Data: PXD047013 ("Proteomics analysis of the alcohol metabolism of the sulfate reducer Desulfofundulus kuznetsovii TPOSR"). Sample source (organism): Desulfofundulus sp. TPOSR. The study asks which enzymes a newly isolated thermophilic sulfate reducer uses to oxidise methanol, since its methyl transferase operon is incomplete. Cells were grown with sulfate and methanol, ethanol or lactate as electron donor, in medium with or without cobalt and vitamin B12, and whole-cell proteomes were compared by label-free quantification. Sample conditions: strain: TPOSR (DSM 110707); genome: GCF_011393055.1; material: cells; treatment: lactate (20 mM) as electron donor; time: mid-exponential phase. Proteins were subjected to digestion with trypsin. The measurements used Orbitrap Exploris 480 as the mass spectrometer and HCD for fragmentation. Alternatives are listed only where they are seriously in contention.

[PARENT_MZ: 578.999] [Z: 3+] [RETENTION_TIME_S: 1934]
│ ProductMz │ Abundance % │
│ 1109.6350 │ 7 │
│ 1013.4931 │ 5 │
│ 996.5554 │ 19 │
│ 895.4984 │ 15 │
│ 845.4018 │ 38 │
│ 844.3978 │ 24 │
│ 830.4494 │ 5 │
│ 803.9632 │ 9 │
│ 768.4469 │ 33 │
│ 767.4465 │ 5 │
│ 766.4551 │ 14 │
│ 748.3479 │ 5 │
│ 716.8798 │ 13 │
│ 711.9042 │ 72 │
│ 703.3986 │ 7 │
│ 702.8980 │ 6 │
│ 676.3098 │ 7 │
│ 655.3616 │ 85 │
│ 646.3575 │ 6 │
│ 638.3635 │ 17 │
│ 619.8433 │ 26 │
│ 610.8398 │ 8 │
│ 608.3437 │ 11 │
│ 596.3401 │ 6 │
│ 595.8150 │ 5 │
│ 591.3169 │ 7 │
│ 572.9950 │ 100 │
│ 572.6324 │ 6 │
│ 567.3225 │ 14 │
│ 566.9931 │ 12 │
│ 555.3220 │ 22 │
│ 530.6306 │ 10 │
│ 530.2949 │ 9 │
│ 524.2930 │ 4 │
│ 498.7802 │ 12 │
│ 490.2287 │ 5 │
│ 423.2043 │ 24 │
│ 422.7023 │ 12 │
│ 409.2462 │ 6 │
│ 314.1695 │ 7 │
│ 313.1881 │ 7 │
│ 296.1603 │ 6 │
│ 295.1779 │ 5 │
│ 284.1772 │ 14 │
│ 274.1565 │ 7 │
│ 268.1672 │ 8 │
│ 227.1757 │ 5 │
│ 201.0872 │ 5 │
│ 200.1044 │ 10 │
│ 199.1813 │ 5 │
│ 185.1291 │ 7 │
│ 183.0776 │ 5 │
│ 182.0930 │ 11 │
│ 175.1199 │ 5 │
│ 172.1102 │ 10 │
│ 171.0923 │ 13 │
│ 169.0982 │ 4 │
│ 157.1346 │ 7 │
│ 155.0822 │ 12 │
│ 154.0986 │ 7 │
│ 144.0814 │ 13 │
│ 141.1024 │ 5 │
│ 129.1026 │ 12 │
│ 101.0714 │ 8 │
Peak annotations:
  101.07 a1
  129.10 y1-H2O
  157.13 int AI-CO
  172.11 a2
  182.09 b2-H2O
  183.08 b2-NH3
  185.13 int AI
  199.18 int IL-CO
  200.10 b2
  201.09 int AE
  227.18 int IL
  295.18 b3-H2O
  296.16 b3-NH3
  313.19 b3
  314.17 int LAE
  409.25 b4-NH3
  498.78 y8(2+)
  555.32 y9(2+)
  573.00 parent-H2O(3+)
  608.34 b6-H2O
  610.84 y10-H2O(2+)
  619.84 y10(2+)
  638.36 y5
  646.36 y11-H2O(2+)
  655.36 y11(2+)
  702.90 y12-H2O(2+)
  703.40 y12-H2O(2+)+i
  711.90 y12(2+)
  766.46 y6
  768.45 y13(2+)
  803.96 y14(2+)
  895.50 y7
  996.56 y8
  1109.64 y9
Peptide candidates: {"QAILAELTEKFRTSK": 0.99}
Formula: C77H131N21O24
Intensity explained: 66%
Source protein: Large ribosomal subunit protein uL10 (rplJ, A0A1M6LZF4)
Protein positions: 8-22
Measured neutral mass: 1733.975 Da
Residues whose order the peaks leave open: F11-K15